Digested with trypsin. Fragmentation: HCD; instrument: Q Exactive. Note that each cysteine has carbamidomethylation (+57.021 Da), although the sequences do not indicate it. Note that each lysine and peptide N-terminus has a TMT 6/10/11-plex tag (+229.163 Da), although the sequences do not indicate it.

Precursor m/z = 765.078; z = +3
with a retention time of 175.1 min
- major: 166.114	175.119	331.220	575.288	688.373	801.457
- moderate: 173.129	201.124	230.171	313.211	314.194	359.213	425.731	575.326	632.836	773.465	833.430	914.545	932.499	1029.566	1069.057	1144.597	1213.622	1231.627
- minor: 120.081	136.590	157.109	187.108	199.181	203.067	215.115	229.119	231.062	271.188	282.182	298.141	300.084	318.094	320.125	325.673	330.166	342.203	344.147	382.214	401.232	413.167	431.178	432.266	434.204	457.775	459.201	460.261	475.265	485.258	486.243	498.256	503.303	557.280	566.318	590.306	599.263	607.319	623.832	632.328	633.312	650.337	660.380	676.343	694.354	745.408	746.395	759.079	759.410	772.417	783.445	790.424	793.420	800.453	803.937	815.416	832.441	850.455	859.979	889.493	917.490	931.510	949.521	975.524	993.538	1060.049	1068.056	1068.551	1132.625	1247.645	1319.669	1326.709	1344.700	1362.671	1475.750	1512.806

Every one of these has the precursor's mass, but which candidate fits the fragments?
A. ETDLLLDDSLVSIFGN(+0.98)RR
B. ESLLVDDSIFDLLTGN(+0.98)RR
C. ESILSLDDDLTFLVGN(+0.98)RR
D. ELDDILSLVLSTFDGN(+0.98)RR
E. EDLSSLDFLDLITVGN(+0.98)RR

A, which is ETDLLLDDSLVSIFGN(+0.98)RR. For the b and y ions, the match counts are 24 for A, 5 for B, 5 for C, 5 for D and 5 for E.

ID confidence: 99%
Ions assigned: {"immonium F": 120.081, "y1-H2O": 157.109, "y2^2": 166.114, "int. SL-CO": 173.129, "y1": 175.119, "int. VS": 187.108, "int. SL": 201.124, "int. DS": 203.067, "y3-NH3^2": 215.115, "int. DL": 229.119, "whole tag": 230.171, "int. DD": 231.062, "int. DDS-H2O": 300.084, "y2-H2O": 313.211, "y2-NH3": 314.194, "int. DDS": 318.094, "int. FGN(+0.98)": 320.125, "y5^2": 325.673, "int. TDL": 330.166, "y2": 331.220, "int. DLL": 342.203, "int. LDD": 344.147, "b1": 359.213, "y6^2": 382.214, "y7^2": 425.731, "int. LDDS": 431.178, "a2": 432.266, "b2": 460.261, "y8^2": 475.265, "y4-H2O": 485.258, "y4-NH3": 486.243, "b3-H2O": 557.280, "y10-H2O^2": 566.318, "b3": 575.288, "y10^2": 575.326, "y11-H2O^2": 623.832, "y11^2": 632.836, "y5-NH3": 633.312, "y5": 650.337, "a4": 660.380, "b4": 688.373, "y6-NH3": 746.395, "precursor-H2O^3": 759.079, "precursor-NH3^3": 759.410, "a5": 773.465, "b5-H2O": 783.445, "b5": 801.457, "y7-H2O": 832.441, "y7-NH3": 833.430, "y7": 850.455, "y15^2": 859.979, "b6": 914.545, "y16^2": 917.490, "y8-H2O": 931.510, "y8-NH3": 932.499, "y8": 949.521, "b7": 1029.566, "b8": 1144.597, "b9-H2O": 1213.622, "b9": 1231.627, "y11-NH3": 1247.645, "b10-H2O": 1326.709, "b10": 1344.700, "y12-NH3": 1362.671, "y13-NH3": 1475.750, "b12-H2O": 1512.806}